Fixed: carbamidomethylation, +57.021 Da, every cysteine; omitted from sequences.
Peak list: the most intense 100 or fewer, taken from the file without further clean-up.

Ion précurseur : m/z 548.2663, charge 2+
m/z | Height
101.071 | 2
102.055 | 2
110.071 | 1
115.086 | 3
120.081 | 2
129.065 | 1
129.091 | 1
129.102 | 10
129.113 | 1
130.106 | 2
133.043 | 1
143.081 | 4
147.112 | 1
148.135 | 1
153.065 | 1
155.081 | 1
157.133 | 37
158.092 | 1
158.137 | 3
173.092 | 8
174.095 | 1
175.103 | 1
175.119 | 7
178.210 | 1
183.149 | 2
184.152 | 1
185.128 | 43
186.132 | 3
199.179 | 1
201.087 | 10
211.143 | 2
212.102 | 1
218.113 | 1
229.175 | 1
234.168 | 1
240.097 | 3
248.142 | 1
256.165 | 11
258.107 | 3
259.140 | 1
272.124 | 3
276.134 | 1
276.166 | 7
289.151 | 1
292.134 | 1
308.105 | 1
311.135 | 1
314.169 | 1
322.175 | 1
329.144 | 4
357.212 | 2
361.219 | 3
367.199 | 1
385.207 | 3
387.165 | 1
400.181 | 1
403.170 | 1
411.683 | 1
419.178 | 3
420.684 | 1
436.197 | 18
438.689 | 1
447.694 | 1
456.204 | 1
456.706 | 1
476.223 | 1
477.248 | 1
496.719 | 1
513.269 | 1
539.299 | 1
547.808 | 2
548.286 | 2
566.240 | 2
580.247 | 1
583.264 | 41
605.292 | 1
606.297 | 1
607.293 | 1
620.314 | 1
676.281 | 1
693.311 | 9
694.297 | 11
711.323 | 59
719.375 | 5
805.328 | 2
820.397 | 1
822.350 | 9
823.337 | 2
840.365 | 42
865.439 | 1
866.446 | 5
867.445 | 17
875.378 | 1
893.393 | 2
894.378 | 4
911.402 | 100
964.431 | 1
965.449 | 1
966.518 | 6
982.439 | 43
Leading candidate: LAAEQFCTR
Probability: 99%
Modifications: only the fixed ones
Molecular formula: C46H74N14O15S
Theoretical neutral mass: 1094.5179 Da
Explained intensity: 85%
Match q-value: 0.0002
Peak identities:
911.402  y7
711.323  y5
982.439  y8
185.128  b2
840.365  y6
583.264  y4
157.133  a2
436.197  y3
256.165  b3
694.297  y5-NH3
201.087  internal-AE
693.311  y5-H2O
822.350  y6-H2O
173.092  internal-AE-CO
276.166  y2
175.119  y1
894.378  y7-NH3
143.081  internal-AA
329.144  internal-AEQ
115.086  internal-AA-CO
240.097  internal-EQ-H2O
186.132  b2 iso1
258.107  internal-EQ
158.137  a2 iso1
272.124  internal-AAE
385.207  b4
101.071  Q immonium
823.337  y6-NH3
357.212  a4
893.393  y7-H2O
102.055  E immonium
120.081  F immonium
566.240  y4-NH3
259.140  y2-NH3
400.181  internal-AAEQ
964.431  y8-H2O
513.269  b5
456.706  y7++ iso1
129.113  R immonium
292.134  y4++
158.092  y1-NH3
456.204  y7++
133.043  C(cam) immonium
276.134  internal-QF
447.694  y7-NH3++
308.105  internal-FC
411.683  y6-H2O++
367.199  b4-H2O
420.684  y6++
311.135  internal-AEQ-H2O
174.095  internal-AE-CO iso1

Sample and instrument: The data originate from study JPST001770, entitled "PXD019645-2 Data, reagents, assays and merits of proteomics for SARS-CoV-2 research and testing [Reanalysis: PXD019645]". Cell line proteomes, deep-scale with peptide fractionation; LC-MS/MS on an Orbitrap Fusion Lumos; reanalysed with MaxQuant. Digestion was done with trypsin. Instrument = Orbitrap Fusion Lumos.